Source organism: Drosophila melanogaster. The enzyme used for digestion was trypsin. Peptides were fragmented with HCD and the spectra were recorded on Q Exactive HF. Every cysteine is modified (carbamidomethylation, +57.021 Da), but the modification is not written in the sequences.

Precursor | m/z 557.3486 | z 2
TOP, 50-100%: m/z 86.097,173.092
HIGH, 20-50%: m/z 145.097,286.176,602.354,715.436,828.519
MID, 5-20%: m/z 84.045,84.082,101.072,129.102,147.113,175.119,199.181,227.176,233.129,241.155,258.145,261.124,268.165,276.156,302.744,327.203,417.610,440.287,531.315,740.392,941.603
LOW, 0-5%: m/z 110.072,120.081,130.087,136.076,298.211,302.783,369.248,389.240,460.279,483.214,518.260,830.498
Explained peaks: 86.097 [immonium L/I]; 173.092 [b2]; 145.097 [a2]; 715.436 [y7]; 286.176 [b3]; 602.354 [y6]; 828.519 [y8]; 327.203 [internal-LAAA]; 531.315 [y5]; 941.603 [y9]; 199.181 [internal-LL-CO]; 84.082 [immonium K-NH3]; 227.176 [internal-LL]; 276.156 [y2]; 147.113 [y1]; 129.102 [y1-H2O]; 258.145 [y2-H2O]; 84.045 [immonium E-H2O]; 268.165 [b3-H2O]; 389.240 [y3]; 460.279 [y4]; 369.248 [internal-LLAA]; 298.211 [internal-ALL]; 130.087 [y1-NH3]
Proposed peptides:
1. TALLLAAAIEK | 0.99
Modifications: none
Formula: C51H92N12O15
Monoisotopic mass: 1112.6805 Da
Bonds covered: 9 of 10
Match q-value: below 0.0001
Observed mass: 1112.683 Da